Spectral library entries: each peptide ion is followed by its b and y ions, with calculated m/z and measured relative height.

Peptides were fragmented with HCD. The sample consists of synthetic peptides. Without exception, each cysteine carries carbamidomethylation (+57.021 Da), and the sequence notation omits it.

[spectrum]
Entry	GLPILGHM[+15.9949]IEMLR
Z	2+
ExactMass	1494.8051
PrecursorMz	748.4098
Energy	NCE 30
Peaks
171.113, 2 = b2
175.119, 10 = y1
268.166, 16 = b3
288.203, 4 = y2
381.250, 13 = b4
419.243, 4 = y3
473.236, 7 = y7(2+)
494.334, 5 = b5
501.747, 5 = y8(2+)
548.286, 4 = y4
551.355, 1 = b6
558.289, 19 = y9(2+)
614.831, 2 = y10(2+)
661.370, 3 = y5
663.357, 100 = y11(2+)
688.414, 4 = b7
808.406, 4 = y6
945.464, 8 = y7
1002.486, 29 = y8
1115.570, 13 = y9
1228.654, 4 = y10
1325.707, 4 = y11

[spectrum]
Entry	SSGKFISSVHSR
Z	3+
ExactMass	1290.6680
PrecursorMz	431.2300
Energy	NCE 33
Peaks
175.071, 19 = b2
175.119, 28 = y1
200.109, 47 = y3(2+)
249.643, 12 = y4(2+)
262.151, 40 = y2
293.159, 9 = y5(2+)
336.675, 19 = y6(2+)
360.188, 8 = b4
393.217, 8 = y7(2+)
399.210, 100 = y3
466.751, 14 = y8(2+)
498.278, 23 = y4
507.256, 20 = b5
530.799, 5 = y9(2+)
559.309, 9 = y10(2+)
585.310, 35 = y5
602.825, 4 = y11(2+)
620.340, 11 = b6
672.342, 87 = y6
707.372, 5 = b7
785.426, 22 = y7
794.404, 5 = b8
893.473, 1 = b9
932.495, 18 = y8

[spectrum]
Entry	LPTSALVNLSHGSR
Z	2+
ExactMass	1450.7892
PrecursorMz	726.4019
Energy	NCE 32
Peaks
175.119, 6 = y1
211.144, 28 = b2
262.151, 3 = y2
312.192, 13 = b3
319.172, 19 = y3
385.699, 2 = y7(2+)
399.224, 9 = b4
435.233, 4 = y8(2+)
456.231, 19 = y4
470.261, 41 = b5
491.775, 8 = y9(2+)
527.294, 4 = y10(2+)
543.263, 39 = y5
570.810, 21 = y11(2+)
583.345, 16 = b6
621.333, 17 = y12(2+)
656.347, 24 = y6
669.860, 99 = y13(2+)
682.413, 6 = b7
770.390, 98 = y7
796.456, 5 = b8
869.459, 100 = y8
909.540, 2 = b9
982.543, 74 = y9
1053.580, 38 = y10
1133.631, 1 = b11
1140.612, 50 = y11
1190.653, 1 = b12
1241.660, 61 = y12
1338.712, 8 = y13

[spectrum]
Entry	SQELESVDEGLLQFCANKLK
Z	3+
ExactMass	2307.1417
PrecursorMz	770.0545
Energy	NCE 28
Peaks
147.113, 7 = y1
216.098, 100 = b2
260.197, 7 = y2
345.140, 62 = b3
388.292, 4 = y3
440.739, 1 = y7(2+)
458.225, 9 = b4
502.335, 5 = y4
504.768, 1 = y8(2+)
561.310, 5 = y9(2+)
573.372, 6 = y5
587.267, 5 = b5
617.852, 2 = y10(2+)
646.363, 6 = y11(2+)
710.884, 14 = y12(2+)
733.403, 12 = y6
768.398, 26 = y13(2+)
817.932, 19 = y14(2+)
861.448, 69 = y15(2+)
880.471, 23 = y7
925.969, 76 = y16(2+)
982.512, 58 = y17(2+)
1008.530, 22 = y8
1047.033, 79 = y18(2+)
1121.614, 18 = y9
1187.543, 1 = b11
1234.698, 4 = y10
1291.719, 12 = y11
1420.762, 4 = y12
1535.789, 5 = y13

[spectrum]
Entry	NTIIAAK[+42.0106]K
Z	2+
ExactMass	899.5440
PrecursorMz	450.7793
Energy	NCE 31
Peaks
147.113, 5 = y1
216.098, 41 = b2
286.692, 2 = y5(2+)
317.218, 39 = y2
329.182, 12 = b3
388.255, 36 = y3
442.266, 3 = b4
459.293, 75 = y4
572.377, 100 = y5
685.461, 42 = y6
786.508, 2 = y7

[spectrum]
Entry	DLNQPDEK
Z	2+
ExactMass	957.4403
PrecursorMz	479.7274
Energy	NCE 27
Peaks
147.113, 48 = y1
229.118, 30 = b2
276.155, 22 = y2
365.672, 9 = y6(2+)
471.220, 48 = b4
488.235, 78 = y4
616.294, 9 = y5
730.337, 100 = y6

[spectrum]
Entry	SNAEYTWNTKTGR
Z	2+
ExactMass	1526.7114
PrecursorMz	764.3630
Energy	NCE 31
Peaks
175.119, 14 = y1
202.082, 68 = b2
232.140, 15 = y2
273.119, 59 = b3
333.188, 23 = y3
402.162, 32 = b4
431.730, 5 = y7(2+)
461.283, 14 = y4
482.254, 13 = y8(2+)
562.331, 23 = y5
563.786, 24 = y9(2+)
565.225, 7 = b5
628.307, 16 = y10(2+)
663.826, 30 = y11(2+)
666.273, 7 = b6
676.374, 49 = y6
720.847, 7 = y12(2+)
862.453, 78 = y7
963.501, 100 = y8
1126.564, 90 = y9
1255.607, 35 = y10
1296.585, 3 = b11
1326.644, 20 = y11

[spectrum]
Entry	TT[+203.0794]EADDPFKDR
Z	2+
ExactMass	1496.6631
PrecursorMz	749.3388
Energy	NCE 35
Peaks
175.119, 9 = y1
290.146, 3 = y2
331.685, 2 = y5(2+)
389.198, 2 = y6(2+)
418.241, 2 = y3
482.230, 4 = y8(2+)
546.751, 4 = y9(2+)
662.362, 100 = y5
777.389, 14 = y6
892.416, 6 = y7
963.453, 12 = y8
1092.496, 10 = y9

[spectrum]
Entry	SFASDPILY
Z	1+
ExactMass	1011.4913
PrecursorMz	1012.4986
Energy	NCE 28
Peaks
235.108, 20 = b2
295.165, 27 = y2
306.145, 19 = b3
393.177, 4 = b4
408.249, 2 = y3
505.302, 100 = y4
508.204, 33 = b5
605.257, 12 = b6
620.329, 5 = y5
707.361, 1 = y6
718.341, 51 = b7
778.398, 1 = y7
831.425, 41 = b8

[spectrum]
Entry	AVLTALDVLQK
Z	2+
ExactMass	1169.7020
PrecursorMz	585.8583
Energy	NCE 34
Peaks
147.113, 17 = y1
171.113, 97 = b2
275.171, 30 = y2
284.197, 21 = b3
385.245, 11 = b4
388.255, 44 = y3
456.282, 6 = b5
487.324, 29 = y4
602.351, 36 = y5
684.393, 4 = b7
715.435, 51 = y6
786.472, 78 = y7
887.520, 100 = y8
1000.604, 52 = y9

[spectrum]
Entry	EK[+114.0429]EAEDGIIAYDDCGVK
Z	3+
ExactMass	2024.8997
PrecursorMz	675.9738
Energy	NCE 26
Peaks
147.113, 4 = y1
303.203, 2 = y3
372.188, 3 = b2
428.679, 7 = y7(2+)
437.183, 5 = b7(2+)
463.233, 8 = y4
464.197, 4 = y8(2+)
493.725, 9 = b8(2+)
501.230, 2 = b3
520.740, 14 = y9(2+)
550.267, 8 = b9(2+)
572.267, 2 = b4
578.260, 9 = y5
585.786, 3 = b10(2+)
667.317, 2 = b11(2+)
693.287, 32 = y6
701.310, 4 = b5
816.337, 3 = b6
856.351, 95 = y7
873.358, 45 = b7
927.388, 100 = y8
986.443, 76 = b8
1040.472, 33 = y9
1099.527, 6 = b9
1153.556, 1 = y10
1170.564, 4 = b10

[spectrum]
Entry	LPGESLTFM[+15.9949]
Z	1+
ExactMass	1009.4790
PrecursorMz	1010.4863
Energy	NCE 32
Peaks
166.053, 64 = y1
211.144, 21 = b2
268.166, 12 = b3
313.122, 82 = y2
397.208, 50 = b4
414.169, 31 = y3
484.240, 100 = b5
527.253, 12 = y4
597.324, 35 = b6
698.372, 29 = b7
845.440, 13 = b8
897.402, 36 = y8

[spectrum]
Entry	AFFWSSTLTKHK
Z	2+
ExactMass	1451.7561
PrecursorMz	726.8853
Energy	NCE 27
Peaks
147.113, 12 = y1
219.113, 62 = b2
284.172, 27 = y2
366.181, 47 = b3
407.743, 2 = y7(2+)
412.267, 10 = y3
451.259, 1 = y8(2+)
513.314, 14 = y4
544.298, 37 = y9(2+)
552.261, 13 = b4
617.833, 94 = y10(2+)
626.398, 10 = y5
639.293, 6 = b5
691.367, 18 = y11(2+)
814.478, 37 = y7
827.372, 2 = b7
901.510, 100 = y8
1041.504, 4 = b9
1087.589, 59 = y9
1169.599, 2 = b10
1234.658, 27 = y10
1306.658, 2 = b11